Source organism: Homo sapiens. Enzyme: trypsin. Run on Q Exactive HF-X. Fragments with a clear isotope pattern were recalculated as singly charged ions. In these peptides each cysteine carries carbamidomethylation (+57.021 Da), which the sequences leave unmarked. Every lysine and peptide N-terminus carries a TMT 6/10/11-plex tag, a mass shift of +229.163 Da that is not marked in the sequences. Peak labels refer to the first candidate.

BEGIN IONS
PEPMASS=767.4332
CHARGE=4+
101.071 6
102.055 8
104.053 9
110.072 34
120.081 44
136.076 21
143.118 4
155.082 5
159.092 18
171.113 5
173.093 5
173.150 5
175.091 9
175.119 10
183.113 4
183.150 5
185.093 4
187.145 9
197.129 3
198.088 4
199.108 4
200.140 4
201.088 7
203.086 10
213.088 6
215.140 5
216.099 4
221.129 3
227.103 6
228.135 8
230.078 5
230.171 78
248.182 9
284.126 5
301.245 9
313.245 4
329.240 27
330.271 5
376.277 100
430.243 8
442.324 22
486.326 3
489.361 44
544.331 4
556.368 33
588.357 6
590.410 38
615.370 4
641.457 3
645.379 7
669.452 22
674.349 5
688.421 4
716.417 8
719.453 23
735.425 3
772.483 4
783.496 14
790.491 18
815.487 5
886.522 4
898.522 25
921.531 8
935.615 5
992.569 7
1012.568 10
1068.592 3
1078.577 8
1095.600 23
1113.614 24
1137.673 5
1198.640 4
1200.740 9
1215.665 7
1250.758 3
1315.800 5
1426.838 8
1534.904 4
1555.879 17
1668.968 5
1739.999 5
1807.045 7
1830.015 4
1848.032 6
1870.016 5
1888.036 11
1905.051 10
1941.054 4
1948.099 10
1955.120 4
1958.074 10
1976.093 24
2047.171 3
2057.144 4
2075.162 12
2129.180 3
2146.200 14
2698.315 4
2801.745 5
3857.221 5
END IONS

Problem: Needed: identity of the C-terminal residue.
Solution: Lysine, symbol K.

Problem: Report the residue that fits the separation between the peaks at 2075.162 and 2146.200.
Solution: The gap amounts to 71.038; the matching residue is alanine (A) at residue mass 71.037.

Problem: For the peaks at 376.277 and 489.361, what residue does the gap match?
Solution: The gap amounts to 113.084; the matching residue is leucine or isoleucine (L/I) at residue mass 113.084.

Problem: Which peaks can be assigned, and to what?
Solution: y1+ at 376.277, y2+ at 489.361, y3+ at 590.410, y4+ at 719.453, y5+ at 790.491, y6+ at 921.531, y7+ at 992.569, y13+ at 1807.045, b1+ at 329.240, b2+ at 442.324, b3+ at 556.368, b4+ at 669.452, b5+ at 783.496, b6+ at 898.522, b7+ at 1012.568, b8+ at 1113.614, b12+ at 1848.032, b13+ at 1905.051, b14+ at 1976.093, b15+ at 2075.162, b16+ at 2146.200, y5-H2O+ at 772.483, b8-H2O+ at 1095.600, b12-H2O+ at 1830.015, b13-NH3+ at 1888.036, b14-H2O+ at 1958.074, b15-H2O+ at 2057.144, b16-NH3+ at 2129.180, a1+ at 301.245, a4+ at 641.457, a14+ at 1948.099, a15+ at 2047.171, internal-AV-CO at 143.118, internal-AV at 171.113, internal-AE-CO at 173.093, internal-AM-CO at 175.091, internal-TL-CO at 187.145, internal-TL-H2O at 197.129, internal-NT-H2O at 198.088, internal-IN-CO at 200.140, internal-AE at 201.088, internal-AM at 203.086, internal-TL at 215.140, internal-NT at 216.099, internal-IN at 228.135, internal-ND at 230.078, internal-KGA at 486.326, internal-EKG at 544.331, internal-TEK at 588.357, internal-EKGA at 615.370, internal-TEKG at 645.379, internal-FTEK at 735.425, imm. E at 102.055, imm. M at 104.053, imm. F at 120.081, whole tag at 230.171

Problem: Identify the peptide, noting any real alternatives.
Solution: VINLNDNTFTEKGAVAMAETLK
Posterior probability: 99%
Other contenders: none in contention

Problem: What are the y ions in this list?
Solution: y1, y2, y3, y4, y5, y6, y7 and y13.

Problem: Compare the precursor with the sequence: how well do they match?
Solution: Theoretical m/z 767.4333; mass error -0.1 ppm.

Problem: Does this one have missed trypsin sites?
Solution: 1 missed, following K12.